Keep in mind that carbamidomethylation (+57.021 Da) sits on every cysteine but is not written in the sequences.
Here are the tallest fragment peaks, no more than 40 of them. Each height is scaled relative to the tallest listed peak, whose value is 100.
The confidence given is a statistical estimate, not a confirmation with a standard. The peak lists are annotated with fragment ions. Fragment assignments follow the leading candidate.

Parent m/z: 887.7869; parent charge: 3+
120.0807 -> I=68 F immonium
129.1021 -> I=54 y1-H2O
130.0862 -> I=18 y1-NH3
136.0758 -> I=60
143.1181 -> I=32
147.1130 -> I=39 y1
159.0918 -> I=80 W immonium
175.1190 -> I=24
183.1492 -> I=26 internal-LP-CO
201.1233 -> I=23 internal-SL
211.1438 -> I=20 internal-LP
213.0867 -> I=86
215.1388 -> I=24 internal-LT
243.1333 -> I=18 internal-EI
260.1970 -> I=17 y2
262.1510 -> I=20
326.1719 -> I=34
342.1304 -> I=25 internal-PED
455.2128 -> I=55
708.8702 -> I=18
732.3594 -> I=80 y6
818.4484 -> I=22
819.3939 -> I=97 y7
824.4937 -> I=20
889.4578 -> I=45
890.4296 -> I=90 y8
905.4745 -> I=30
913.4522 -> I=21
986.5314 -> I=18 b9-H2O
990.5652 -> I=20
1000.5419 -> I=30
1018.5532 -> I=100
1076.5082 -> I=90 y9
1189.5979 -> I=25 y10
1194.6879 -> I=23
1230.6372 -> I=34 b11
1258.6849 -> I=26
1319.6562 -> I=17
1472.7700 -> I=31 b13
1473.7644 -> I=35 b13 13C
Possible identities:
1. FKALTQDSLPEIEIWASPEDMLK: 90%
Modifications: none; Elemental formula: C121H189N27O38S; Monoisotopic mass: 2660.3408 Da; Mass error: -0.7 ppm; Share of listed intensity explained: 57%; Bond coverage: 8 of 22; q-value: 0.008

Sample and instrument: Conditions of this sample: organism: Metallosphaera javensis and Candidatus Micrarchaeota ARM-1; material: whole cells; treatment: co-culture with symbiont ARM-1. Protease used: trypsin. Instrument used: Orbitrap Exploris 480. Fragmentation used: HCD.